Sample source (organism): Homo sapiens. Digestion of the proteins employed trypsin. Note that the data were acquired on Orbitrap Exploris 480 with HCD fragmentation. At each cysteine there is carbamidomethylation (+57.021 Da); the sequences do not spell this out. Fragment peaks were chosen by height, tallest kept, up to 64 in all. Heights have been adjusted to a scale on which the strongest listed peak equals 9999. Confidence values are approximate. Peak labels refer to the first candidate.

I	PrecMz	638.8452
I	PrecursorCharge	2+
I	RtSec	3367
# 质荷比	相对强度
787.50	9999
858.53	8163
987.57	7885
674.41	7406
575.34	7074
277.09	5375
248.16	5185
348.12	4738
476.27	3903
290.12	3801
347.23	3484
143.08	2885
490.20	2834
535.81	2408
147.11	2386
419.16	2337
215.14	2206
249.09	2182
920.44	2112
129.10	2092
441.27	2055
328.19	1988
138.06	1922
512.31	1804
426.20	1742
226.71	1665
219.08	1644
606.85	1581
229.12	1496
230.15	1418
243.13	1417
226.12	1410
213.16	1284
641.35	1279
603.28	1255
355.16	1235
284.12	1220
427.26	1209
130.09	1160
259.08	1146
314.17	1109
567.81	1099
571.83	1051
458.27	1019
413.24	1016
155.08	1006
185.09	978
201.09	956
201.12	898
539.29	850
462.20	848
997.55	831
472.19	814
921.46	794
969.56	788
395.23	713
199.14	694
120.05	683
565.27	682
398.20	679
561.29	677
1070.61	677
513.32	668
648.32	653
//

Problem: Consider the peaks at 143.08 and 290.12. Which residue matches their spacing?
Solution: The distance between the peaks is 147.04, which fits the residue mass of methionine (M) with oxidation, 147.04.

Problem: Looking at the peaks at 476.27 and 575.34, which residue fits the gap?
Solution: That is a gap of 99.07, so it matches valine (V) (residue mass 99.07).

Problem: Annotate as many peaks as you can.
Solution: 129.10: y1-H2O, 130.09: y1-NH3, 143.08: b2, 147.11: y1, 199.14: VV internal, 201.09: EA internal, 201.12: VT internal, 213.16: LV internal, 219.08: AM(+15.99) internal, 226.12: b3-CH4SO, 229.12: VE internal, 230.15: y2-H2O, 248.16: y2, 249.09: M(+15.99)E-CO internal, 259.08: M(+15.99)E-H2O internal, 277.09: M(+15.99)E internal, 290.12: b3, 328.19: VVE internal, 347.23: y3, 348.12: AM(+15.99)E internal, 355.16: b4-CH4SO, 413.24: EALV internal, 419.16: b4, 426.20: b5-CH4SO, 427.26: VVEV internal, 441.27: LVVE internal, 458.27: y4-H2O, 462.20: a5, 472.19: b5-H2O, 476.27: y4, 490.20: b5, 535.81: y10-CH4SO^2, 567.81: y10^2, 575.34: y5, 603.28: b6, 606.85: parent-CH4SO^2, 674.41: y6, 787.50: y7, 858.53: y8, 969.56: y9-H2O, 987.57: y9, 1070.61: y10-CH4SO

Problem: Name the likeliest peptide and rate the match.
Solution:
- AAM(+15.99)EALVVEVTK	0.99

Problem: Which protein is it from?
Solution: ATP-dependent RNA helicase A (DHX9, Q08211), residues 1105 to 1116.

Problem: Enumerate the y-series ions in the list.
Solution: y1, y2, y3, y4, y5, y6, y7, y8, y9 and y10.

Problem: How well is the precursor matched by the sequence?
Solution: The error is +1.1 ppm relative to the theoretical m/z of 638.8445.